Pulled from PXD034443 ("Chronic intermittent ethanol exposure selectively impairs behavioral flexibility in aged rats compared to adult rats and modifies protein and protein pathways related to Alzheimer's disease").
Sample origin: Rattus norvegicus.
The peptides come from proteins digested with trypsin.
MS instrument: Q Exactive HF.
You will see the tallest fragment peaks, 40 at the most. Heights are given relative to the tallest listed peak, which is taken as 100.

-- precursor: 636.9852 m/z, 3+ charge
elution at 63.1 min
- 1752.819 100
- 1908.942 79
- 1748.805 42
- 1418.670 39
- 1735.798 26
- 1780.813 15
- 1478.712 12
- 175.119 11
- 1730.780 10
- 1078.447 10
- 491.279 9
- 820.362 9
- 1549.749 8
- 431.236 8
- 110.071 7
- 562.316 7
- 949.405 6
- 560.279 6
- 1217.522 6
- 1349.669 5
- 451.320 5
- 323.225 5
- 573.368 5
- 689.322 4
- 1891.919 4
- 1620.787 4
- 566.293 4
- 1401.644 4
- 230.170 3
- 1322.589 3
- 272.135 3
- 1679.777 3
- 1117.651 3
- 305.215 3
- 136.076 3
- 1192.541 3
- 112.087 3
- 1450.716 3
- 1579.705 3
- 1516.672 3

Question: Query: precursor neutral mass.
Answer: The expression (m/z − 1.00728) × 3 evaluates to 1907.934 Da.

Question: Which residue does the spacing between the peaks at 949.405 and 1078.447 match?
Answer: Delta = 129.042; match: glutamate (E) (residue mass 129.043).

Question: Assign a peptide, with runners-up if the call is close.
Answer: [TMTpro]-ADALREEMEEAANR
Certainty: 99%

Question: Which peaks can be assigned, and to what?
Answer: imm(R-NH3) at 112.09, y1 at 175.12, y2-NH3 at 272.14, intact tag at 305.22, y4 at 431.24, b2 at 491.28, y5 at 560.28, b3 at 562.32, y6 at 689.32, y7 at 820.36, y8 at 949.41, y9 at 1078.45, y10-NH3 at 1217.52, b9 at 1349.67, y12-NH3 at 1401.64, y12 at 1418.67, a10 at 1450.72, b10 at 1478.71, y13-NH3 at 1516.67, b11 at 1549.75, b12 at 1620.79, prec at 1908.94

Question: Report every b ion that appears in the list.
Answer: b2, b3, b9, b10, b11 and b12.